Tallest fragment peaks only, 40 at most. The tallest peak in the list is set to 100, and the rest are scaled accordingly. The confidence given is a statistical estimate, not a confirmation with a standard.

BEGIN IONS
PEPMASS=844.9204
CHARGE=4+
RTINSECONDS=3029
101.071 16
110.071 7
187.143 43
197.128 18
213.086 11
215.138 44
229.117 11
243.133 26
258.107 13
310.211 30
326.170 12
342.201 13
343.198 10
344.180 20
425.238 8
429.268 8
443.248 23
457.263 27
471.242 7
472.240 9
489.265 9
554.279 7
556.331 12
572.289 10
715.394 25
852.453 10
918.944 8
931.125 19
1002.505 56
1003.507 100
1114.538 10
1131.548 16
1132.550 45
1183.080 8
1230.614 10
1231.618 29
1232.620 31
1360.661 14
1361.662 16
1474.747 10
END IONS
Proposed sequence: TLQENPDLTGVC[Carbamidomethyl]IVHC[Carbamidomethyl]ETSTGVIHPVESVGK
Certainty: probable
Mods: carbamidomethylation on C12 and carbamidomethylation on C16 | Monoisotopic mass: 3375.6439 Da | Mass error: +2.5 ppm | Backbone bonds with an ion: 8 of 30 | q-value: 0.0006 | Neutral mass: 3375.652 Da
Peak assignments:
- y7, 715.39
- y8, 852.45
- y17++, 918.94
- y22++, 1183.08
- y26+++, 931.13
- b2, 215.14
- b3, 343.20
- b4, 472.24
- b2-H2O, 197.13
- b3-NH3, 326.17
- a2, 187.14
- immonium Q, 101.07
- immonium H, 110.07

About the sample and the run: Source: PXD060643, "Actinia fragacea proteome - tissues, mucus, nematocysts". Biological source: Actinia fragacea. Sample conditions: extract: SDT buffer protein extract, trypsin digest. Proteins were proteolysed with trypsin. The mass spectrometer was Q Exactive HF.